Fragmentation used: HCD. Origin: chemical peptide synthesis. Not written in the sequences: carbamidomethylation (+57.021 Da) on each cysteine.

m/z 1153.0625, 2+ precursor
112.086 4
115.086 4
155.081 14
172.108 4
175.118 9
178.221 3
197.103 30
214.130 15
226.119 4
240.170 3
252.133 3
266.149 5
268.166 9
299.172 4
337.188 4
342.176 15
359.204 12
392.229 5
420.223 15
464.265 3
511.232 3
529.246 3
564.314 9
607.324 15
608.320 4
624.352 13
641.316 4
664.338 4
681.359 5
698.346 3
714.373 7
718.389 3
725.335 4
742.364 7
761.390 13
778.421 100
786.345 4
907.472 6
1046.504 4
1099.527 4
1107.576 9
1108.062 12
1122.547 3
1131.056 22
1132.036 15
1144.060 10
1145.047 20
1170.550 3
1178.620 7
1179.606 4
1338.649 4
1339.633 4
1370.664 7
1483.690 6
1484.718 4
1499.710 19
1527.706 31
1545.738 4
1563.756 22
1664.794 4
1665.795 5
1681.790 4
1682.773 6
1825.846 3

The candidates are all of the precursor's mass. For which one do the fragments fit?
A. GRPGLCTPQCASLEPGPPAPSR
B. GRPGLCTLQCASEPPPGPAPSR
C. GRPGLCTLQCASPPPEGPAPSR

Result: A, GRPGLCTPQCASLEPGPPAPSR.

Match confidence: very high, 99%
Identified fragments:
  112.09 immonium R-NH3
  155.08 internal PG
  175.12 y1
  197.10 b2-NH3
  214.13 b2
  226.12 internal PQ
  252.13 internal PGP
  266.15 internal PPA
  268.17 internal PGL
  342.18 y3-NH3
  359.20 y3
  420.22 internal PGPPA
  464.27 b5-NH3
  529.25 internal PGLCT
  607.32 y6-NH3
  624.35 y6
  641.32 b6
  664.34 y7-NH3
  681.36 y7
  714.37 a7
  725.34 b7-NH3
  742.36 b7
  761.39 y8-NH3
  778.42 y8
  907.47 y9
  1046.50 y20 2+
  1107.58 y11
  1144.06 parent-H2O 2+
  1178.62 y12
  1338.65 y13
  1499.71 a14
  1527.71 b14
  1545.74 y15-H2O
  1563.76 y15
  1664.79 y16
  1665.80 y16 isotope
  1681.79 b16